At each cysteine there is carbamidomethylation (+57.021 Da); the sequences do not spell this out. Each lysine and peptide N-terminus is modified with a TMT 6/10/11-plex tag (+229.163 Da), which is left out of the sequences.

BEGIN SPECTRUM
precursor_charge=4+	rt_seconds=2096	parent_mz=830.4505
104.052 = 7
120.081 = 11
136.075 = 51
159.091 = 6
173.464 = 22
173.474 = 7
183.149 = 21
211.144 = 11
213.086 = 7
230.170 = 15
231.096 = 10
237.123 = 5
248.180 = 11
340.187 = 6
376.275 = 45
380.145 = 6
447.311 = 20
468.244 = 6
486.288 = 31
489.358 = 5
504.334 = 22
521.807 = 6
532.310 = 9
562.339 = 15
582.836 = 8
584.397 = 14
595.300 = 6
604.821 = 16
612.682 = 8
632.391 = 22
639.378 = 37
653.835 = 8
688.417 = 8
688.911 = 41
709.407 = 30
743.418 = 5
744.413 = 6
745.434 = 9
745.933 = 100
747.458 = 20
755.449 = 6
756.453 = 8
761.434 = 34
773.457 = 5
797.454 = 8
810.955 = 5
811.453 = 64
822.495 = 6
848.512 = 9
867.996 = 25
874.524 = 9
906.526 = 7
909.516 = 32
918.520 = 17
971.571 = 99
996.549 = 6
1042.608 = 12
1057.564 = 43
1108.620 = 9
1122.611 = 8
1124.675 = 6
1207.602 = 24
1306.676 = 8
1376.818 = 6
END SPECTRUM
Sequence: FKDVDTLVNMLTYDYAPIEQQK
Confidence: almost certain, 99%
Modifications: only the fixed ones
Molecular formula: C143[13C]12H243N30[15N]3O44S
Monoisotopic mass: 3317.7826 Da
Mass error: -2.9 ppm
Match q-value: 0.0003
From protein: Mannose-6-phosphate isomerase (CTHT_0040500, G0SA00)
Organism: Chaetomium thermophilum
Observed mass: 3317.773 Da
Residues the ladder does not order: F1-D5, Y13-D14
Interpreted peaks: {"immonium M": 104.052, "immonium F": 120.081, "immonium Y": 136.075, "internal PI-CO": 183.149, "internal PI": 211.144, "cleaved tag": 230.170, "internal PIE": 340.187, "y1": 376.275, "internal TYD": 380.145, "internal PIEQ": 468.244, "y6²⁺": 486.288, "y2": 504.334, "y7²⁺": 521.807, "b5²⁺": 532.310, "b6²⁺": 582.836, "y3": 632.391, "b7²⁺": 639.378, "b8²⁺": 688.911, "y4-H2O": 743.418, "y4-NH3": 744.413, "b9²⁺": 745.933, "y4": 761.434, "b10²⁺": 811.453, "b11²⁺": 867.996, "y5": 874.524, "b12-H2O²⁺": 909.516, "b12²⁺": 918.520, "y6": 971.571, "y7": 1042.608, "b14²⁺": 1057.564, "b8": 1376.818}

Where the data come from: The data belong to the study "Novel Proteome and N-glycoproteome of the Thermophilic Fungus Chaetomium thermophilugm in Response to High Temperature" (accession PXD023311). The sample was obtained from Thermochaetoides thermophila. Conditions of this sample: strain: CGMCC 3.17990; material: mycelium; medium: CCM medium; time: 3 days growth; temperature: 30, 50 and 55 °C mixed in one TMT set; fraction: 13. Enzyme used for proteolysis: trypsin. MS2 spectra: HCD, acquired on Q Exactive Plus.